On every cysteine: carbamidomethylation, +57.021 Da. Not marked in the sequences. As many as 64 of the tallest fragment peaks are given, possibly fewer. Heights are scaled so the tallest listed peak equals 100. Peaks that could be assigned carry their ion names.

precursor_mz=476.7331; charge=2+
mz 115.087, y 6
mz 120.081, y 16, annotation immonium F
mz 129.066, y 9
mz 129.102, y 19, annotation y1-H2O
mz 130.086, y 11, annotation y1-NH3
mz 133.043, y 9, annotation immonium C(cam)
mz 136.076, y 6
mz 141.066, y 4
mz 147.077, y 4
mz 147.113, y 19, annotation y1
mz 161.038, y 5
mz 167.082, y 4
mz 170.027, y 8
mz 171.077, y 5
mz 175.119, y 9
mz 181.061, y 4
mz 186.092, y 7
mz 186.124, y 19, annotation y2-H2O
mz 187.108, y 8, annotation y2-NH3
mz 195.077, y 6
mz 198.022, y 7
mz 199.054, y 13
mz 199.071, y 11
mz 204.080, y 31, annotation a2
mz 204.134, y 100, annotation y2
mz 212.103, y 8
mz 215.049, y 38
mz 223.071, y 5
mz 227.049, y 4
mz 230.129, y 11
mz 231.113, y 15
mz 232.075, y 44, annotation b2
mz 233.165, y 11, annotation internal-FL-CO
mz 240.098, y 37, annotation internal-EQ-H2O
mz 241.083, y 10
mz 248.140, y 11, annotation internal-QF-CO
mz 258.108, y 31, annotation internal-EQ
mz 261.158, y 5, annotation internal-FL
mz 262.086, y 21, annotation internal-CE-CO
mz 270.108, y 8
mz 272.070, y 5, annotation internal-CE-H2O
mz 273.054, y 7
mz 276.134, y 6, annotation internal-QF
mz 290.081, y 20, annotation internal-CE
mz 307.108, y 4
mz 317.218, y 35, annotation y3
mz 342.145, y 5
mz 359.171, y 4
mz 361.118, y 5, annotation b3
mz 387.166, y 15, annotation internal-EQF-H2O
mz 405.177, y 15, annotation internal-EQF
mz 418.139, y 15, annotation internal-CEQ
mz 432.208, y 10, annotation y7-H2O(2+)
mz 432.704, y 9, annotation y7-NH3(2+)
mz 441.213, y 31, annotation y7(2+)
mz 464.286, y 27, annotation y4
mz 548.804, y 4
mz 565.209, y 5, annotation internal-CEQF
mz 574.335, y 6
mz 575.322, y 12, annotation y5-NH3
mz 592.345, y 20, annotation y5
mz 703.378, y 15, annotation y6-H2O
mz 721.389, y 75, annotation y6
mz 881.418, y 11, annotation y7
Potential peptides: {"ACEQFLGK": "confident"}
Formula: C41H65N11O13S
Theoretical neutral mass: 951.4484 Da
Matched intensity: 75%
Bond coverage: 7 of 7
Order taken from the database: none

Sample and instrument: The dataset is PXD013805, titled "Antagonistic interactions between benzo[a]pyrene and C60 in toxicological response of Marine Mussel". Origin (species): Mytilus galloprovincialis. Sample details: material: digestive gland. Proteins were proteolysed with trypsin. The instrument in this experiment was LTQ Orbitrap Velos.